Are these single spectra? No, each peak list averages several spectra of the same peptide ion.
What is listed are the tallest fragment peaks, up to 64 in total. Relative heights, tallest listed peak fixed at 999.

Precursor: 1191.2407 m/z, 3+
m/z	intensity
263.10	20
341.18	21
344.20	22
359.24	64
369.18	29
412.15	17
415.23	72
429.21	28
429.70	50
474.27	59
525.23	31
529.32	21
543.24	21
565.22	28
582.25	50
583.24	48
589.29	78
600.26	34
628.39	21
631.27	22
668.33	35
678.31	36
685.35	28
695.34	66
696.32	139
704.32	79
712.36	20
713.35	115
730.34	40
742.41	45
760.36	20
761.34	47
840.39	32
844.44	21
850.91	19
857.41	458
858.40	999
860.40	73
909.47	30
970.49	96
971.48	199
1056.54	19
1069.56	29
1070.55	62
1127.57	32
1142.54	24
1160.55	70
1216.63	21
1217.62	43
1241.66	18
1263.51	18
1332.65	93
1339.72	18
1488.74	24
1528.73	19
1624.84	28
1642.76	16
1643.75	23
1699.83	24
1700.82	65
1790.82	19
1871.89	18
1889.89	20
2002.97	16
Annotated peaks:
263.10: internal-DF
344.20: internal-PVF
359.24: y3
369.18: internal-PDGV
412.15: b4-H2O
415.23: internal-PVFA
429.70: y8^2+
474.27: y4
525.23: b5-H2O
543.24: b5
582.25: b6-H2O
583.24: b6-NH3
589.29: y5
600.26: b6
631.27: internal-PDGVDF
685.35: a7
695.34: b7-H2O
696.32: b7-NH3
704.32: y6
713.35: b7
761.34: y7
840.39: y8-H2O
850.91: y16^2+
858.40: y8
909.47: b9
971.48: y9
1056.54: b10
1070.55: y10
1127.57: b11
1217.62: y11
1332.65: y12
1339.72: b13
1488.74: y14
1700.82: y16
1871.89: b18
Proposed sequence: EAN(deam)NLGIPVFAIVDTNSDPDGVDFVIPGN(deam)DDAIR (possible) / EANN(deam)LGIPVFAIVDTNSDPDGVDFVIPGN(deam)DDAIR (possible)
Same sequence; the site is what is uncertain.
Protein match: Small ribosomal subunit protein uS2 (rpsB, P0A7V0)
Position in protein: 175-208
Protein's organism: Escherichia coli

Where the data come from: Sample source (organism): Escherichia coli. Fragmentation technique: HCD.